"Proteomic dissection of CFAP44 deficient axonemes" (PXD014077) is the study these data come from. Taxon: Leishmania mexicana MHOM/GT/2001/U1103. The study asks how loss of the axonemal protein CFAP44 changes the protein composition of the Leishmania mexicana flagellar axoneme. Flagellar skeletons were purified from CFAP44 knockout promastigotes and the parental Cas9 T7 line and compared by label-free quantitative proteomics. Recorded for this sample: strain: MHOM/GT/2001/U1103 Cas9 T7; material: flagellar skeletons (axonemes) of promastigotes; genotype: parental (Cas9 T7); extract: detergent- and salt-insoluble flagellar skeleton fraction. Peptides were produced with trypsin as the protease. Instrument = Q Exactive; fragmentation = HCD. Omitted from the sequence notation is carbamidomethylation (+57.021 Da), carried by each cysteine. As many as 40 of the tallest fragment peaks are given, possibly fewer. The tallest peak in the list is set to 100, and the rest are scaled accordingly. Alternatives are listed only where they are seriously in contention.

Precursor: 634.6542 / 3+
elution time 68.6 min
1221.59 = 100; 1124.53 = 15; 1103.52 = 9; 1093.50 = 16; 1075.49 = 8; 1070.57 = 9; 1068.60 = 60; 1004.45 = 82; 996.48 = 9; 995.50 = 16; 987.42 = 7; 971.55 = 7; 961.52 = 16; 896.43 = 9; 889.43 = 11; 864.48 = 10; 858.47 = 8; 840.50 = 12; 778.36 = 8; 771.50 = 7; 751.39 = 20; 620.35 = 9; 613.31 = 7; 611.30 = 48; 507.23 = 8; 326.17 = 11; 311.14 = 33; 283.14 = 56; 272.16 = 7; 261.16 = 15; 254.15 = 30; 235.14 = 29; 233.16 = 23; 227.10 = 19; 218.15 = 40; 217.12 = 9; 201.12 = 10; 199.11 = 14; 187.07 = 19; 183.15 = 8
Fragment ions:
mz,ion
218.15,y2+
896.43,y7+
995.50,y8+
1124.53,y9+
1221.59,y10+
611.30,y10++
272.16,b3+
201.12,y2-NH3+
254.15,b3-H2O+
326.17,int. VPE
613.31,int. PEVMR
Peptide: ASLFYVPEVMRFEDAK
Estimated confidence: fairly confident, 90%
Modified residues: none | Chemical formula: C88H132N20O25S | Error: +0.8 ppm | Explained intensity: 35% | Cleavages seen: 6 of 15 | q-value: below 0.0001 | From protein: Cilia- and flagella-associated protein 206 (LMXM_36_6030, E9AU38) | Taxon: Leishmania mexicana | Observed mass: 1900.941 Da